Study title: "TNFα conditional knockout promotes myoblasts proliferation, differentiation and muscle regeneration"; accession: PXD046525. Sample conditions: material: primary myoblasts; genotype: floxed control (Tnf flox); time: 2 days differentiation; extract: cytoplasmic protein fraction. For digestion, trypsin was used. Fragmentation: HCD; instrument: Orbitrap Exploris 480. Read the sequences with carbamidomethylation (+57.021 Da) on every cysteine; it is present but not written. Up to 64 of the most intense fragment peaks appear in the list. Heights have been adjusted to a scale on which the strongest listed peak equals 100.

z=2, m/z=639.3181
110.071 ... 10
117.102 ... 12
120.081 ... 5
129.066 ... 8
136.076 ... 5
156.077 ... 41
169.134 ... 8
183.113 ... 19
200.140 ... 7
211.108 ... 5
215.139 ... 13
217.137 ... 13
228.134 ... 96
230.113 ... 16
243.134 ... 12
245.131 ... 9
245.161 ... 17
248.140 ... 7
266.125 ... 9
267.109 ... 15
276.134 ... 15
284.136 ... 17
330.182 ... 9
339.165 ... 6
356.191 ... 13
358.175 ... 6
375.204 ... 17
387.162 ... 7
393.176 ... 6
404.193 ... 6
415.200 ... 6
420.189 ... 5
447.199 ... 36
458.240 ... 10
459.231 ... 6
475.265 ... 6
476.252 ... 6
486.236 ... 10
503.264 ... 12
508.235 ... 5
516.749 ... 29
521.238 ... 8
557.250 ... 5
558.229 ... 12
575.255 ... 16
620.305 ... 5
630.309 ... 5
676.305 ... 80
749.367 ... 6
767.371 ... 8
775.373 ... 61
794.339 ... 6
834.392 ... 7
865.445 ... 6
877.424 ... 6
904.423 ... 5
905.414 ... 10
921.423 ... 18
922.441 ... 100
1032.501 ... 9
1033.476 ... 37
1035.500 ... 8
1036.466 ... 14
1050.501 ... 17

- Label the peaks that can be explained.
  imm H = 110.071, imm F = 120.081, b2 = 129.066, imm Y = 136.076, y1 = 156.077, a3 = 200.140, b3 = 228.134, int TQ = 230.113, int QF-28 = 248.140, y2-18 = 266.125, y2-17 = 267.109, int QF = 276.134, y2 = 284.136, b4-17 = 339.165, b4 = 356.191, int VQF = 375.204, int TQY = 393.176, int QYQ = 420.189, y3 = 447.199, a5 = 475.265, int QFVT = 476.252, b5-17 = 486.236, b5 = 503.264, y8-18^2+ = 516.749, int TQYQ = 521.238, y4-18 = 557.250, y4-17 = 558.229, y4 = 575.255, p-18^2+ = 630.309, y5 = 676.305, y6 = 775.373, y7-18 = 904.423, y7-17 = 905.414, y7 = 922.441, y8-17 = 1033.476, y8 = 1050.501

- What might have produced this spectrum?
  GAVQFVTQYQH
Probability: 99%
Lower-ranked matches: -